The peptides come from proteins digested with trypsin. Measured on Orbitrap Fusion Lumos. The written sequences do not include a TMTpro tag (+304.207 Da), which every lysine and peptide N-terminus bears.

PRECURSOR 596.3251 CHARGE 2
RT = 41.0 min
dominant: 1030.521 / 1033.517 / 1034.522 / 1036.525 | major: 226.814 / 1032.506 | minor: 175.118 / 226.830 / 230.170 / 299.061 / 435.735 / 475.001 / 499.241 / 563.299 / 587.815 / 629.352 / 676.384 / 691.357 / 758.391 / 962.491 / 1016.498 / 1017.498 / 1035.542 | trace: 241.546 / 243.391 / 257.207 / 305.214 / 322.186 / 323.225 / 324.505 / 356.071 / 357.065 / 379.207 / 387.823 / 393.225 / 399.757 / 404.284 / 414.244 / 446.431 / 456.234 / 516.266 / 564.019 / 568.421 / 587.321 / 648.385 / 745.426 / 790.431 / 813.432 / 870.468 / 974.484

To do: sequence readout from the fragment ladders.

A precursor at m/z 596.3251 with charge 2+ means a neutral mass of 1190.636 Da.

From a start of water plus a proton (19.018), the y ions read from the C-terminal end:
y1 175.118: +156.100 = R
y2 322.186: +147.068 = F
y3 379.207: +57.021 = G
y4 516.266: +137.059 = H
y5 629.352: +113.086 = L/I
y6 758.391: +129.039 = E
Subtract the last y ion from the whole peptide (MH+): 433.25 = E with the terminal +304.21

b fragments, read from the N-terminus, starting with one proton (1.007):
b2 563.299: +562.292 = maybe E + E, after taking off the terminal +304.21
b3 676.384: +113.085 = L/I
b4 813.432: +137.048 = H
b5 870.468: +57.036 = G
Gap between the last b ion and the whole peptide (MH+, less water): 303.16 = possibly F + R (order not shown)

Peptide match EEIHGFR; calc. mass 1190.637 Da. These steps cannot tell L from I.

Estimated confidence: 99%
Identified fragments:
m/z 175.118: y1
m/z 305.214: tag ion
m/z 322.186: y2
m/z 379.207: y3
m/z 435.735: b5^2+
m/z 499.241: y4-17
m/z 516.266: y4
m/z 563.299: b2
m/z 587.321: prec-18^2+
m/z 587.815: prec-17^2+
m/z 629.352: y5
m/z 648.385: a3
m/z 676.384: b3
m/z 758.391: y6
m/z 813.432: b4
m/z 870.468: b5